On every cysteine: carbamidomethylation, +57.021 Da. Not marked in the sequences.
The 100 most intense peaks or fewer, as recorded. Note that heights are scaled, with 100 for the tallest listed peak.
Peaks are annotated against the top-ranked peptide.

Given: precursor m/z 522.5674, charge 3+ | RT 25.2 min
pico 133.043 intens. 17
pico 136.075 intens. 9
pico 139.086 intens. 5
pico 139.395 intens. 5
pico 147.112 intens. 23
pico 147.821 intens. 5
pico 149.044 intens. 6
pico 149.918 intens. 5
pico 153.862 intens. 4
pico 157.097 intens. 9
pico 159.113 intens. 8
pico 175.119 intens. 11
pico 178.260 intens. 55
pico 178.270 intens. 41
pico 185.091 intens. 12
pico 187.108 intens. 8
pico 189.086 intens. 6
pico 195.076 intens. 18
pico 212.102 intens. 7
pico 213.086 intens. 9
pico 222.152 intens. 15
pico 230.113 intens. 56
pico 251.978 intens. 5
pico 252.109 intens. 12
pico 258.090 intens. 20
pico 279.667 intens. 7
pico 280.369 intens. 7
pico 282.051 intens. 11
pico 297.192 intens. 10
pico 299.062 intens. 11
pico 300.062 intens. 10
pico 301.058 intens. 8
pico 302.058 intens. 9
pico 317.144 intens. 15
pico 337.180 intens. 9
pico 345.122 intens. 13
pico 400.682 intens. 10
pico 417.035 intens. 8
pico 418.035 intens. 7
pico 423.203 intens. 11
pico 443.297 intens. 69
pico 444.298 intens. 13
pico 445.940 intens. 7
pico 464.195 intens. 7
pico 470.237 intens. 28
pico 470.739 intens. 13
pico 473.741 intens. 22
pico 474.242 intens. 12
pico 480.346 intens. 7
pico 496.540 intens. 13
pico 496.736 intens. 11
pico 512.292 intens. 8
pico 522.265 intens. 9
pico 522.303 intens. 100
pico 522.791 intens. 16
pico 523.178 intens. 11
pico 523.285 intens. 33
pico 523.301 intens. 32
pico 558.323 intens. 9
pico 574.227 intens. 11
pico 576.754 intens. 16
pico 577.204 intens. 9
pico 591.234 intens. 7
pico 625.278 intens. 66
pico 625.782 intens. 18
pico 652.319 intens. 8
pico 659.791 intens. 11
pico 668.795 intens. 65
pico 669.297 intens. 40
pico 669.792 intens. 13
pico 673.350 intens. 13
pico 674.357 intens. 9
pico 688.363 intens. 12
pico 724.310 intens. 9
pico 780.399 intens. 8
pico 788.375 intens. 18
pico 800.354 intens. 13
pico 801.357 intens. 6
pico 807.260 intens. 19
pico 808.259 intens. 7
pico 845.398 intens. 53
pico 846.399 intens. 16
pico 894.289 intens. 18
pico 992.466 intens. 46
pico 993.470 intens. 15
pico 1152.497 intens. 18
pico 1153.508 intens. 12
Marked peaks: 443.297 is y4 | 625.278 is y11++ | 668.795 is y12++ | 230.113 is b2 | 845.398 is y8 | 992.466 is y9 | 669.297 is y12++ isotope | 147.112 is y1 | 258.090 is internal PC | 1152.497 is y10 | 788.375 is y7 | 625.782 is y11++ isotope | 133.043 is imm(C(cam)) | 846.399 is y8 isotope | 576.754 is y10++ | 222.152 is y4++ | 317.144 is b3 | 993.470 is y9 isotope | 345.122 is internal SPC | 673.350 is y6 | 669.792 is y12++ 2nd isotope | 444.298 is y4 isotope | 1153.508 is y10 isotope | 185.091 is internal SP | 423.203 is y8++ | 496.736 is y9++ | 574.227 is b5 | 659.791 is y12-H2O++ | 297.192 is internal PAK | 724.310 is y13-NH3++ | 157.097 is internal SP-CO | 674.357 is y6 isotope | 337.180 is y6++ | 213.086 is b2-NH3 | 577.204 is internal PCFGD | 558.323 is y5 | 279.667 is y5++ | 212.102 is b2-H2O
Matches:
- TQSPCFGDDDPAKK [firm, 99%]
Modified residues: only the fixed ones
Molecular formula: C65H100N18O25S
Calculated mass: 1564.6828 Da
Mass error: -1.5 ppm
Intensity explained: 53%
Precursor neutral mass: 1564.680 Da
Residues the ladder does not order: T1-Q2, P11-K13

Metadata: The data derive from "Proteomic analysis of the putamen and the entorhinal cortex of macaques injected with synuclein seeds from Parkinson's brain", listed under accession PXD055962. Sample details: organism: Papio (baboon). Enzyme used for proteolysis: trypsin. Recorded with HCD fragmentation (instrument: Orbitrap Fusion Lumos).